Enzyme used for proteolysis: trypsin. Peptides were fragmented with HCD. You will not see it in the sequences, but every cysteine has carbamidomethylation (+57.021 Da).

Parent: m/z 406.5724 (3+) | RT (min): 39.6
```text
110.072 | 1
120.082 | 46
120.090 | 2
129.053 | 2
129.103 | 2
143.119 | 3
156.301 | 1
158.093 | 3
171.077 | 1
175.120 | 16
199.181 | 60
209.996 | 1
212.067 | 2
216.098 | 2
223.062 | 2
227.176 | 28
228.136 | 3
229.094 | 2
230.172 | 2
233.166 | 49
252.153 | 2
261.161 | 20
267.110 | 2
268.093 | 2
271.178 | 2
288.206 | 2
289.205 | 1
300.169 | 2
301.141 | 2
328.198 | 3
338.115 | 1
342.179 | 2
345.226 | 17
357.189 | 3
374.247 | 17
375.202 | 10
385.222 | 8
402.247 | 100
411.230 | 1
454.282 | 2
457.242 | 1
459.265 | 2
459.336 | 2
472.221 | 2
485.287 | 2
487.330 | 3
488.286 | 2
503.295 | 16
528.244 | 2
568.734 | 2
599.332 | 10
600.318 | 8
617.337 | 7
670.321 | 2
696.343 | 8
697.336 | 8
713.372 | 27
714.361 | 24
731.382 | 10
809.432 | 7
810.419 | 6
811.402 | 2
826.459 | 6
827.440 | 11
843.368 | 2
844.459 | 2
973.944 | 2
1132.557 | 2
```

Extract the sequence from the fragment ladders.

The neutral mass calculated from the precursor m/z 406.5724 and charge 3+ is 1216.695 Da.

y ladder as read from the C-terminus, with water plus a proton (19.018) as the base:
y1 175.120: +156.102 = R
y2 288.206: +113.086 = L/I
y3 345.226: +57.020 = G
y4 402.247: +57.021 = G
y5 503.295: +101.048 = T
y6 617.337: +114.042 = N
y7 731.382: +114.045 = N
y8 844.459: +113.077 = L/I
MH+ exceeds the last y ion by 373.24, corresponding to a gap of unknown composition

Series: b; read from: N-terminus; start: a proton (1.007):
b2 227.176: +226.169 = tentatively L/I + L/I
b3 374.247: +147.071 = F
b4 487.330: +113.083 = L/I

Sequence with mass gaps: <226.169>FLNNTGGLR. L is written for L/I.

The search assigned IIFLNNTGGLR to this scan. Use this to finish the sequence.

The gap of 226.169 is II, calculated 226.168.
Its calculated mass is 1216.693 Da, and the precursor gives 1216.695.

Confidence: almost certain
Assignments: y1 175.12, y2 288.21, y3 345.23, y4 402.25, y5 503.30, y5++ 252.15, y6 617.34, y7 731.38, y8 844.46, b2 227.18, b3 374.25, b4 487.33, y1-NH3 158.09, y2-NH3 271.18, y3-NH3 328.20, y4-NH3 385.22, y5-H2O 485.29, y6-H2O 599.33, y6-NH3 600.32, y6-H2O++ 300.17, y7-H2O 713.37, y7-NH3 714.36, y7-H2O++ 357.19, y8-H2O 826.46, y8-NH3 827.44, a2 199.18, a4 459.34, int(NT) 216.10, int(LN) 228.14, int(NN) 229.09, int(IF-CO) 233.17, int(IF) 261.16, int(LNN) 342.18, int(FLN) 375.20, int(IFLN) 488.29, imm(F) 120.08